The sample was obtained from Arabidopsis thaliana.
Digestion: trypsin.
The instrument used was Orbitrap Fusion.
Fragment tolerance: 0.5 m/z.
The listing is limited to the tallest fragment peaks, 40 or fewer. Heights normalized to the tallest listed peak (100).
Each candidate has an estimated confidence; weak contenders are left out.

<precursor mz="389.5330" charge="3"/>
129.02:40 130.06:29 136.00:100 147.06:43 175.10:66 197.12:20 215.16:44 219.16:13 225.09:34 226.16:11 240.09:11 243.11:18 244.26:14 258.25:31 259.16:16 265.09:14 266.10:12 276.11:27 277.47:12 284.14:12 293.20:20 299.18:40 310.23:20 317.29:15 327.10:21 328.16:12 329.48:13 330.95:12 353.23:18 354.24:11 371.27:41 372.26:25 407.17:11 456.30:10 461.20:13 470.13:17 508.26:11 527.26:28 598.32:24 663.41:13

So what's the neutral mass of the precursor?
That works out to 1165.577 Da: (m/z − 1.00728) × 3.

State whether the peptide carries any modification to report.
Negative.

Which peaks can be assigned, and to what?
147.06: y1, 284.14: y2, 371.27: y3, 470.13: y4, 527.26: y5, 598.32: y6, 327.10: b2, 129.02: y1-H2O, 299.18: a2, 136.00: imm. Y

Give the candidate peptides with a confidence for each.
YYELAGVSHK (99%)

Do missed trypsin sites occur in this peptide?
Zero missed sites.

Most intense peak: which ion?
The signal at m/z 136.00 is annotated imm. Y: the immonium ion of tyrosine.

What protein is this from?
Kazal-like domain-containing protein (AXX17_At3g56280, A0A178V9P3), residues 174 to 183; it is shared, with other genes numbering 4.

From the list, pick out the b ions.
b2.